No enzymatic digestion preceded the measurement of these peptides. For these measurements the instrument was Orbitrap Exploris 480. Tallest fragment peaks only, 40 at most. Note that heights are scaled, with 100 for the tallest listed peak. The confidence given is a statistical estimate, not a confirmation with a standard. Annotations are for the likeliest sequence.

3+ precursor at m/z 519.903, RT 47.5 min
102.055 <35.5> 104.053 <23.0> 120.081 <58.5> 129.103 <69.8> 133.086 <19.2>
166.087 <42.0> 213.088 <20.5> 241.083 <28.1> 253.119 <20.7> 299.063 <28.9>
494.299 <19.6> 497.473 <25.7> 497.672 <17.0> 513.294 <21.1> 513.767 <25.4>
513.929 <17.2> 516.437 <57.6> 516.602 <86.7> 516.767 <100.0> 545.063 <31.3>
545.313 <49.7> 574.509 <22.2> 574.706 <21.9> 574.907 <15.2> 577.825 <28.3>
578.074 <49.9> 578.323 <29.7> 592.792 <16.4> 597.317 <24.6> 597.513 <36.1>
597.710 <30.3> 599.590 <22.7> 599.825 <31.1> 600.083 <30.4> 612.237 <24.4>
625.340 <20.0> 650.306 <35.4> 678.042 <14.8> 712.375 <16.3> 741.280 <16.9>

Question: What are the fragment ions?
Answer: y(1) +F at 166.087, y(2) +S at 253.119, y(4) +KL at 494.299, y(5) +M at 625.340, y(6) +S at 712.375, y(10)^2+ at 592.792, y(11)^2+ +D at 650.306, b(2)-H2O at 241.083, b(6)-H2O at 741.280, a(1) at 102.055, imm(M) at 104.053, imm(F) at 120.081

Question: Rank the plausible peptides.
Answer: EEDNRDSSMKLSF
Confidence: 0.99

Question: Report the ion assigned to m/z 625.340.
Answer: m/z 625.340 = y(5); the last 5 residues (MKLSF), charge 1+.